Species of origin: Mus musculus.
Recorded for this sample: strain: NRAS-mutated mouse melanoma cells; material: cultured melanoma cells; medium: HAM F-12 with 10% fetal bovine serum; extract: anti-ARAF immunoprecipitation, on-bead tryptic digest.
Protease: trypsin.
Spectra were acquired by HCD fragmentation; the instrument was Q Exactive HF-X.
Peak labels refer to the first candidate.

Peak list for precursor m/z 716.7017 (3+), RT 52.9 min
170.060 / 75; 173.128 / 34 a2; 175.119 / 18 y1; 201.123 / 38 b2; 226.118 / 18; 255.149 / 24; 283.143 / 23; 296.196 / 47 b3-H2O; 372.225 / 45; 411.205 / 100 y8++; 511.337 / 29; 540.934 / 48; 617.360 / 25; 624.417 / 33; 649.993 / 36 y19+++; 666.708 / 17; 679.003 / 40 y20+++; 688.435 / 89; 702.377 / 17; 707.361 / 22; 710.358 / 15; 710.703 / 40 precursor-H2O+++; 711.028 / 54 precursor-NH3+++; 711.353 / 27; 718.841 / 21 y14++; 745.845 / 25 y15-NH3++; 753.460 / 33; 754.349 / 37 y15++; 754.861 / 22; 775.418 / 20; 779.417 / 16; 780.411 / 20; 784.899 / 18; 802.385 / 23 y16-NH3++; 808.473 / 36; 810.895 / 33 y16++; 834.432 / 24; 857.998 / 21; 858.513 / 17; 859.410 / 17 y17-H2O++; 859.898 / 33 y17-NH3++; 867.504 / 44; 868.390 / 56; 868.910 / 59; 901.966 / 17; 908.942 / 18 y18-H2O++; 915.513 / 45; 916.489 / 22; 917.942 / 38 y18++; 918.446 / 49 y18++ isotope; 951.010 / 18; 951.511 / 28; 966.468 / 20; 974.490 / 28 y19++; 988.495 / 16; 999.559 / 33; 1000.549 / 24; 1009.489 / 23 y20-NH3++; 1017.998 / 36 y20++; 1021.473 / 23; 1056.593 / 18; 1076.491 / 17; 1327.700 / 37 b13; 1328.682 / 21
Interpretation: ISLVDLAGSERADSSGARGMR - strong
Modifications: none | Theoretical neutral mass: 2147.0753 Da | Mass error: +3.7 ppm | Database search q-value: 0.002 | Protein match: Kinesin-like protein KIF1C (Kif1c, O35071) | Protein positions: 244-264 | Stretches of unproven order: V4-D5, G8-D13, S14-M20